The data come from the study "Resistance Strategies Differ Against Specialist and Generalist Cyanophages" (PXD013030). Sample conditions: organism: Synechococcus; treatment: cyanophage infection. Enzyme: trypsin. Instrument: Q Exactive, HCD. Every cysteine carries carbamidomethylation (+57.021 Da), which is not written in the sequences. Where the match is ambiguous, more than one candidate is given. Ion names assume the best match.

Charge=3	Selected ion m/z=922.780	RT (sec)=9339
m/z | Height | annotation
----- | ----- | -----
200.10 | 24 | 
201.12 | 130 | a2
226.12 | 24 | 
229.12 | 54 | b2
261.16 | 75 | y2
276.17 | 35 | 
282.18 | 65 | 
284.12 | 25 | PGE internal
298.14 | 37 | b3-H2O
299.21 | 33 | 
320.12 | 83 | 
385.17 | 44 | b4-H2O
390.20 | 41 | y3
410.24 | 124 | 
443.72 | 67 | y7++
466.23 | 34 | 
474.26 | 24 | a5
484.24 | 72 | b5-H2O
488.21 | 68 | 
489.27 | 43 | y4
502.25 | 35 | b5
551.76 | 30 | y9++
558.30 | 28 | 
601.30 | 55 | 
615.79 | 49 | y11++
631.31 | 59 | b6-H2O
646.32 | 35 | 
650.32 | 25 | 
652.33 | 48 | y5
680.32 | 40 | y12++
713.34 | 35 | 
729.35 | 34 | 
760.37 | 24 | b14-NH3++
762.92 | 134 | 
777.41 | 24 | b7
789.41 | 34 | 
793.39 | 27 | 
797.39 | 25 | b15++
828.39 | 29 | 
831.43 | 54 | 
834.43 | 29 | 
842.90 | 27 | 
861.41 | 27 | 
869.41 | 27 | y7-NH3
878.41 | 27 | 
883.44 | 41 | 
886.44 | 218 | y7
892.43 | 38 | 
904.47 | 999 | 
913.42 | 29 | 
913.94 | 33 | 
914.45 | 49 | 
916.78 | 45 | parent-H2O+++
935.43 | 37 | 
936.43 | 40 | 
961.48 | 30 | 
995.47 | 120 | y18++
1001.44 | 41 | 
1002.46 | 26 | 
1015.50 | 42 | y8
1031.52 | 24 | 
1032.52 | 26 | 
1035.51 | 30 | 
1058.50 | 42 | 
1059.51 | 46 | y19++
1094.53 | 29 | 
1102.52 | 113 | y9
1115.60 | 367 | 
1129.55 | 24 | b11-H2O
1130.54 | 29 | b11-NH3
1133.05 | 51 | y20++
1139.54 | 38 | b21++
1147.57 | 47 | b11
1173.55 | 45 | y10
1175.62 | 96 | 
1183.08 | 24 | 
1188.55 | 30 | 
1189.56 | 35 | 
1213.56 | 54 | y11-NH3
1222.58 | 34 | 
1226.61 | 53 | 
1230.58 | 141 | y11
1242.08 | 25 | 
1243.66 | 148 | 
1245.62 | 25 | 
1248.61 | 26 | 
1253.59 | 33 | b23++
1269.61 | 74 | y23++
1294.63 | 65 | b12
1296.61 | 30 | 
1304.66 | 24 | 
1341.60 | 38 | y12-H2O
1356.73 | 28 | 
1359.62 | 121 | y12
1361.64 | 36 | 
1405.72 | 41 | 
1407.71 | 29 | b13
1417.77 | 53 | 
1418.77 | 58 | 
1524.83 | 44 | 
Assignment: EVSSVFKPGESFIEGASEPHYVENK
Match probability: 0.99
Backbone bonds with an ion: 16 of 24
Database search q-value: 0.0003
Residues whose order the peaks leave open: E1-V2, S3-V5, P8-S11, P19-H20, N24-K25